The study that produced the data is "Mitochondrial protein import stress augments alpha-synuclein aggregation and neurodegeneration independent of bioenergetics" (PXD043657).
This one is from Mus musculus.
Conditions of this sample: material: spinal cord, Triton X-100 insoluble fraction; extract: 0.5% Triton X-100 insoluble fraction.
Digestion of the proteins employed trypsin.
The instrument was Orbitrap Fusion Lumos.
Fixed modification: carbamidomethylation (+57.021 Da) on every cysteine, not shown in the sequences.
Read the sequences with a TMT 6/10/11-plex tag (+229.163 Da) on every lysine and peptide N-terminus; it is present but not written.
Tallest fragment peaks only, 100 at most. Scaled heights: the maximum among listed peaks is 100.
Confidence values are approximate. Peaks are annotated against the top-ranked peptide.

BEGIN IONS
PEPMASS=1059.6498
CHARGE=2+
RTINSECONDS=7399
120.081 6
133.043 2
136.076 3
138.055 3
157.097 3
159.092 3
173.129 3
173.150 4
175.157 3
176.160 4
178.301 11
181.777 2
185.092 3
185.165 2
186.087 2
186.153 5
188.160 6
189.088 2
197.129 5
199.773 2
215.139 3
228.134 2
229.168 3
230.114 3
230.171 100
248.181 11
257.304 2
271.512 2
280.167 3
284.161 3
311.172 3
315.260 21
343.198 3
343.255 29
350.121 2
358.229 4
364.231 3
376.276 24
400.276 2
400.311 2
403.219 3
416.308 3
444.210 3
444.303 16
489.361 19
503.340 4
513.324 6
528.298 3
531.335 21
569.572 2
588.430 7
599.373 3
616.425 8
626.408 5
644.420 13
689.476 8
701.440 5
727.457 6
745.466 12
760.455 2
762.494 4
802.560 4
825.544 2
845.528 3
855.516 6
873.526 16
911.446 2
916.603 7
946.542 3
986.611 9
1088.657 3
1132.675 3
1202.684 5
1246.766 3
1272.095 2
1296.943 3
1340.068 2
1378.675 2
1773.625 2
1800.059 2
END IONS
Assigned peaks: 376.28: y1 +K, 489.36: y2 +L, 588.43: y3 +V, 689.48: y4 +T, 802.56: y5 +L, 916.60: y6 +N, 1132.68: y8 +TD, 343.26: b1 +I, 444.30: b2 +T, 531.34: b3 +S, 644.42: b4 +L, 745.47: b5 +T, 873.53: b6 +Q, 986.61: b7 +L, 1202.68: b9 +TD, 513.32: b3-H2O, 626.41: b4-H2O, 727.46: b5-H2O, 855.52: b6-H2O, 315.26: a1, 416.31: a2, 503.34: a3, 616.43: a4, 845.53: a6, 189.09: int TS, 197.13: int LT-H2O, 215.14: int LT, 228.13: int NL, 230.11: int TQ, 343.20: int LTQ, 403.22: int TSLT, 444.21: int LTDN, 230.17: whole tag
Ranked matches:
1) ITSLTQLTDNLTVLK (secure)
Chemical formula: C89[13C]8H170N20[15N]2O29; Calculated mass: 2117.2713 Da; Share of listed intensity explained: 71%; Bond coverage: 13 of 14; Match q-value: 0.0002; Organism: Mus musculus; Residues whose order the peaks leave open: T8-D9